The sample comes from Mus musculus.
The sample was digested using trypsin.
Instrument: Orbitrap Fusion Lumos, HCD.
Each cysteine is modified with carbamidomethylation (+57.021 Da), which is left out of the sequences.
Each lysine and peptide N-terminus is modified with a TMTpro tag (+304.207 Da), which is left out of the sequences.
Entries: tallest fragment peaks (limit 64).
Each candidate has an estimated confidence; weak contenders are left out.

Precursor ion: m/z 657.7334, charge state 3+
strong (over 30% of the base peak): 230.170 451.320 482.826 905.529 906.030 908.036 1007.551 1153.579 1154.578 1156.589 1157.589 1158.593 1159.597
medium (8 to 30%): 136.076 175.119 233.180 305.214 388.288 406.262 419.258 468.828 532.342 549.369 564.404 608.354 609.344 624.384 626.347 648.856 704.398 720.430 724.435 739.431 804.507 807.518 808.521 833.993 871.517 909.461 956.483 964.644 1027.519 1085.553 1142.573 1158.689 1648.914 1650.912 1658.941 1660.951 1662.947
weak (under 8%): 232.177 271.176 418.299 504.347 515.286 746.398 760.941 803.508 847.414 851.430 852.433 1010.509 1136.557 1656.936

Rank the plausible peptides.
NLKPGECLK, 99%

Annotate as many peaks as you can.
451.320 = y1; 564.404 = y2; 724.435 = y3; 1007.551 = y6; 720.430 = y7^2; 419.258 = b1; 532.342 = b2; 964.644 = b3; 482.826 = b3^2; 624.384 = b6^2; 704.398 = b7^2; 760.941 = b8^2; 504.347 = a2; 305.214 = cleaved tag

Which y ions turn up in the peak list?
y1, y2, y3, y6 and y7.

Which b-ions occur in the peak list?
b1, b2, b3, b6, b7 and b8.

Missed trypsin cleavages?
Count: 0.

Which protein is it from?
Galectin-1 (Lgals1, P16045), residues 11 to 19.